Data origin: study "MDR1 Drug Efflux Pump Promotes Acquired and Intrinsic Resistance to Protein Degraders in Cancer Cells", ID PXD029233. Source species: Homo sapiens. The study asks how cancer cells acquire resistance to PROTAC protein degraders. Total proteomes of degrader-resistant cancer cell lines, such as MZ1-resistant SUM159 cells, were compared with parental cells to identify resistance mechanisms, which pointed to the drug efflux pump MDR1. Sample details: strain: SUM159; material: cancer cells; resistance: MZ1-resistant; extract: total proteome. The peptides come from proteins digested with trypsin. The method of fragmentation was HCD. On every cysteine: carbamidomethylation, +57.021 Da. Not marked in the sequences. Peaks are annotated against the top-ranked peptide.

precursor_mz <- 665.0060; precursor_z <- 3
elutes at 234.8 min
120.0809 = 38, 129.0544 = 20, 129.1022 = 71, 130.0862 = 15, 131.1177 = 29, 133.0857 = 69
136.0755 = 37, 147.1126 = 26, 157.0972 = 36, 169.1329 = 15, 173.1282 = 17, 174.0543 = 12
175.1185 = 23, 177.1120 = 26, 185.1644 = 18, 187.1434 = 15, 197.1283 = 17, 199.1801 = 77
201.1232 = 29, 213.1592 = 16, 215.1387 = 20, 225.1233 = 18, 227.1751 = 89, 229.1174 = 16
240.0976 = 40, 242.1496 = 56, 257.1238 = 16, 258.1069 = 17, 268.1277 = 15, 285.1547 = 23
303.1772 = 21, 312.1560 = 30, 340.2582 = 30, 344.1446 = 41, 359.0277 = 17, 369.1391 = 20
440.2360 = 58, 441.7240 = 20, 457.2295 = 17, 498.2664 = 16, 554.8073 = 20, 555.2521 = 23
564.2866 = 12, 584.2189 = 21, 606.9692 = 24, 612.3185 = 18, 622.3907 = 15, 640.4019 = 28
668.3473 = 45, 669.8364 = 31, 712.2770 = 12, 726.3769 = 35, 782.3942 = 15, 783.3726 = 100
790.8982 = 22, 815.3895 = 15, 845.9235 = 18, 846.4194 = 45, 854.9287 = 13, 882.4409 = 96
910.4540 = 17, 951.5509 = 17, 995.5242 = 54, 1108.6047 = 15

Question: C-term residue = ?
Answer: The residue is arginine (R).

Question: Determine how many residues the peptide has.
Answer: Residue count: 16.

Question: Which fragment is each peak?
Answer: [(175.12, "y1"), (303.18, "y2"), (440.24, "y3"), (668.35, "y5"), (783.37, "y6"), (882.44, "y7"), (441.72, "y7²⁺"), (995.52, "y8"), (498.27, "y8²⁺"), (1108.60, "y9"), (554.81, "y9²⁺"), (612.32, "y10²⁺"), (669.84, "y11²⁺"), (726.38, "y12²⁺"), (790.90, "y13²⁺"), (854.93, "y14²⁺"), (157.10, "b1"), (285.15, "b2"), (845.92, "b14²⁺"), (846.42, "y14-NH3²⁺"), (268.13, "b2-NH3"), (129.10, "a1"), (185.16, "int LV-CO"), (199.18, "int LL-CO"), (201.12, "int LD-CO"), (213.16, "int LV"), (227.18, "int LL"), (229.12, "int LD"), (240.10, "int QE-H2O"), (257.12, "int QQ"), (258.11, "int QE"), (344.14, "int LDD"), (457.23, "int LDDL")]

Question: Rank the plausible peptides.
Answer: [Carbamyl]-LQQELDDLLVDLDHQR
Estimated probability: 85%
Close rivals: another sequence or form, 15%

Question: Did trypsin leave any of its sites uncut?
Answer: No missed cleavages.

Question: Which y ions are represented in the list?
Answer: y1, y2, y3, y5, y6, y7, y8, y9, y10, y11, y12, y13 and y14.

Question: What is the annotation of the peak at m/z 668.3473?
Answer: The ion y5 gives the peak at m/z 668.3473; it corresponds to the last 5 residues (LDHQR), charge 1+.

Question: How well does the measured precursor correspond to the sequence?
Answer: Since the calculated m/z is 665.0044, the error works out to +2.5 ppm.